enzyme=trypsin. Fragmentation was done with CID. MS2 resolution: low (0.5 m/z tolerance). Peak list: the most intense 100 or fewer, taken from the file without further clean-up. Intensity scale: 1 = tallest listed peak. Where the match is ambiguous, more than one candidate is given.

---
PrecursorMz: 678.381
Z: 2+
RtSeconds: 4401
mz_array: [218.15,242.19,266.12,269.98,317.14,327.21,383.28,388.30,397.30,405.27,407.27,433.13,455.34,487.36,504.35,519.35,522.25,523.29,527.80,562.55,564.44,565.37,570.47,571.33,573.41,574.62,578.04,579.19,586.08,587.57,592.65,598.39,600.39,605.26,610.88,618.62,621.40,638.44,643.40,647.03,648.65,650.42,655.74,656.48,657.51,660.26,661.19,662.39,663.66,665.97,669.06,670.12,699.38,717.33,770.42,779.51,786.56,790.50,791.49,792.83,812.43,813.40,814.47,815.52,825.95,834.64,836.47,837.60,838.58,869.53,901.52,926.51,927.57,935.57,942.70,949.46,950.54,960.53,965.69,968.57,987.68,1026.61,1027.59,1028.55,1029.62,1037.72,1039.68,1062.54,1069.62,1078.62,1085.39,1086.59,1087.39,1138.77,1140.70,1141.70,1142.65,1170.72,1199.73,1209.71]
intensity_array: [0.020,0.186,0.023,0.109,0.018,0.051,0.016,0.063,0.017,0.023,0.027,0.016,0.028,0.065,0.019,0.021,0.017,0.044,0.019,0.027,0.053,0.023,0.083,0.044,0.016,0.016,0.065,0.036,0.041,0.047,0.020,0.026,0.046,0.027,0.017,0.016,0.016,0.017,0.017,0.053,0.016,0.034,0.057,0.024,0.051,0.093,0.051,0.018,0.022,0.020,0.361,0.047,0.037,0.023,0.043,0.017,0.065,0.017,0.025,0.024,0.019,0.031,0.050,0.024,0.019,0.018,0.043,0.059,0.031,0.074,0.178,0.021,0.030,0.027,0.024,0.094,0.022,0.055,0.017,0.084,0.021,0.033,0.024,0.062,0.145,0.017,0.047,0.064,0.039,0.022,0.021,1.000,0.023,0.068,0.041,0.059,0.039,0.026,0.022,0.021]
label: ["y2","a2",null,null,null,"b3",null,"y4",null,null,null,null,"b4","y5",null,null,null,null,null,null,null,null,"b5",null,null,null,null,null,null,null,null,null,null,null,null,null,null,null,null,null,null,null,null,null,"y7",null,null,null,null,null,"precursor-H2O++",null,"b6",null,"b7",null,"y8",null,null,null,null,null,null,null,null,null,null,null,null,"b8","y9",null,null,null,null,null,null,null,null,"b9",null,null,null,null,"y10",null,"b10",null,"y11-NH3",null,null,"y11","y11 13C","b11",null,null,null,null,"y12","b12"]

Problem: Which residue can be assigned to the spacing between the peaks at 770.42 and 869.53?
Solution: Peak-to-peak difference 99.11; matches valine (V), residue mass 99.07.

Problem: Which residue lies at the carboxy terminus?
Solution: Residue: lysine (K).

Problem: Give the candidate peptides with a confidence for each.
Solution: {"[+57.0215]-VIGQDEAVVAVAK": "high, 90%"}

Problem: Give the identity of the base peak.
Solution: Peak at m/z 1086.59, assigned y11: the last 11 residues (GQDEAVVAVAK), charge 1+.

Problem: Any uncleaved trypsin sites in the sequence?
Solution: Zero missed sites.

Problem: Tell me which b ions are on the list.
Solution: b3, b4, b5, b6, b7, b8, b9, b10, b11 and b12.

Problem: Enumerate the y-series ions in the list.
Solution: y2, y4, y5, y7, y8, y9, y10, y11 and y12.